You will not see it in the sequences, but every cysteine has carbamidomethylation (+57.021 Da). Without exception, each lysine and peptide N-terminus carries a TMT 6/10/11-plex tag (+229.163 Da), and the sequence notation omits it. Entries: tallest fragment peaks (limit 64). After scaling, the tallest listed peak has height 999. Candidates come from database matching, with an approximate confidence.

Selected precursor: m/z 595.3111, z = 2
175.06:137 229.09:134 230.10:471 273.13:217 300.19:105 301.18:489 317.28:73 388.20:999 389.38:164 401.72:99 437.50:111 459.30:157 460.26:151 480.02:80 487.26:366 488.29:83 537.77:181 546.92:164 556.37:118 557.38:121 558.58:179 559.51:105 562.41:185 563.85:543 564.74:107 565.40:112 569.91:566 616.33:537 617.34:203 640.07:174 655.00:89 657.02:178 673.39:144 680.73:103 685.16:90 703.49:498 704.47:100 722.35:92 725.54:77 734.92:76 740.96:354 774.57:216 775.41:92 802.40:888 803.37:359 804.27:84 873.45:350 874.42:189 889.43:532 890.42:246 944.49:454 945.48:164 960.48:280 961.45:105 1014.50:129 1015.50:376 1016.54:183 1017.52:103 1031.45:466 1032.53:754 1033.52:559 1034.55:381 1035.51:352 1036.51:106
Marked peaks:
175.06 → y1 +R
317.28 → y3 +AA
388.20 → y4 +A
703.49 → y7 +EGE
889.43 → y8 +W
301.18 → b1 +A
487.26 → b2 +W
616.33 → b3 +E
673.39 → b4 +G
802.40 → b5 +E
873.45 → b6 +A
944.49 → b7 +A
1015.50 → b8 +A
229.09 → y2-NH3
300.19 → y3-NH3
273.13 → a1
459.30 → a2
389.38 → y4 13C
488.29 → b2 13C
617.34 → b3 13C
704.47 → y7 13C
803.37 → b5 13C
874.42 → b6 13C
890.42 → y8 13C
945.48 → b7 13C
1016.54 → b8 13C
Proposed peptides:
1) AWEGEAAAR, 99%
Modifications: only the fixed ones | Molecular formula: C49[13C]4H81N14[15N]O16 | Calculated monoisotopic mass: 1188.6090 Da | Intensity explained: 50% | Bonds covered: 8 of 8 | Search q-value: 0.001 | Species: Pelagomonas calceolata | Measured neutral mass: 1188.608 Da | Residues whose order the peaks leave open: none

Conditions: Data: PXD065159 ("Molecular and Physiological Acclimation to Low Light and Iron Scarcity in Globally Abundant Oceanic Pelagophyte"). The sample originates from Pelagomonas calceolata. Sample conditions: strain: CCMP1756; material: cells; medium: Aquil synthetic seawater; mixed conditions: iron replete, deplete and resupply at high and low light, day and night, plus pooled reference; fraction: 10. Proteins were subjected to digestion with trypsin. Spectra were acquired by CID fragmentation; the instrument was LTQ Orbitrap Velos. Fragment masses are of low resolution, good to about 0.5 m/z.